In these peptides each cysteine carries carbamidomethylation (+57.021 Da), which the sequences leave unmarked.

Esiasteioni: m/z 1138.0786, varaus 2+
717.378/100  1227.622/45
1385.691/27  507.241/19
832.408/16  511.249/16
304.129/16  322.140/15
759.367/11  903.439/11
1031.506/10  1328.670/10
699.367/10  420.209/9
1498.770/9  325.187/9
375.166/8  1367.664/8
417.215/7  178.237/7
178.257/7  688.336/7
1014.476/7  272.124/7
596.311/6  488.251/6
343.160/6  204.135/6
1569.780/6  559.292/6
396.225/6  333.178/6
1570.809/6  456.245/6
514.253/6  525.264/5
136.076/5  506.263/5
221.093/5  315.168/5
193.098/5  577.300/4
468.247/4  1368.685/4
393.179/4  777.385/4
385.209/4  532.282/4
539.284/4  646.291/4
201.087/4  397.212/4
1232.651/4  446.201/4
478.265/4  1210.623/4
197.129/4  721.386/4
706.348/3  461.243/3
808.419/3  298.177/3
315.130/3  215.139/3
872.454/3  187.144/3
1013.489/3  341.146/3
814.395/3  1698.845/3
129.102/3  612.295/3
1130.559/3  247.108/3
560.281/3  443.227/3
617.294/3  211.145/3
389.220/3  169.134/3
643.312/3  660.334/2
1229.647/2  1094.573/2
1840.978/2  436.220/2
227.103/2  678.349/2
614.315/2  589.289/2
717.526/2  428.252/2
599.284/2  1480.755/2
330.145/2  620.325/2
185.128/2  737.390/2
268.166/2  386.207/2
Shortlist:
1) GYTIAAEALGTPVQADPLSSEGK (prob. 99%)
Chemical formula: C99H159N25O36
Error: +2.1 ppm
Cleavages seen: 19 of 22
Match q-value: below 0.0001
Labelled peaks:
| m/z | ion |
|---|---|
| 204.135 | y2 +GK |
| 333.178 | y3 +E |
| 420.209 | y4 +S |
| 507.241 | y5 +S |
| 620.325 | y6 +L |
| 717.378 | y7 +P |
| 832.408 | y8 +D |
| 903.439 | y9 +A |
| 1031.506 | y10 +Q |
| 1130.559 | y11 +V |
| 1227.622 | y12 +P |
| 614.315 | y12++ |
| 1328.670 | y13 +T |
| 1385.691 | y14 +G |
| 1498.770 | y15 +L |
| 1698.845 | y17 +EA |
| 221.093 | b2 +GY |
| 322.140 | b3 +T |
| 506.263 | b5 +IA |
| 577.300 | b6 +A |
| 706.348 | b7 +E |
| 777.385 | b8 +A |
| 129.102 | y1-H2O |
| 315.168 | y3-H2O |
| 699.367 | y7-H2O |
| 814.395 | y8-H2O |
| 1013.489 | y10-H2O |
| 1014.476 | y10-NH3 |
| 1367.664 | y14-H2O |
| 1368.685 | y14-NH3 |
| 1480.755 | y15-H2O |
| 304.129 | b3-H2O |
| 417.215 | b4-H2O |
| 488.251 | b5-H2O |
| 559.292 | b6-H2O |
| 688.336 | b7-H2O |
| 759.367 | b8-H2O |
| 872.454 | b9-H2O |
| 193.098 | a2 |
| 478.265 | a5 |
| 678.349 | a7 |
| 169.134 | int(PV-CO) |
| 185.128 | int(IA) |
| 187.144 | int(TI-CO) |
| 197.129 | int(PV) |
| 201.087 | int(AE) |
| 211.145 | int(PL) |
| 215.139 | int(TI) |
| 272.124 | int(AAE) |
| 298.177 | int(TPV) |
| 315.130 | int(QAD) |
| 325.187 | int(PVQ) |
| 343.160 | int(AAEA) |
| 385.209 | int(IAAE) |
| 396.225 | int(PVQA) |
| 511.249 | int(PVQAD) |
| 514.253 | int(PLSSE) |
| 136.076 | Y immonium |

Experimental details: The sample originates from Moorella thermoacetica ATCC 39073. Recorded for this sample: strain: ATCC 39073. The protein sample was treated with trypsin for digestion. Data were collected with HCD fragmentation on Orbitrap Fusion Lumos.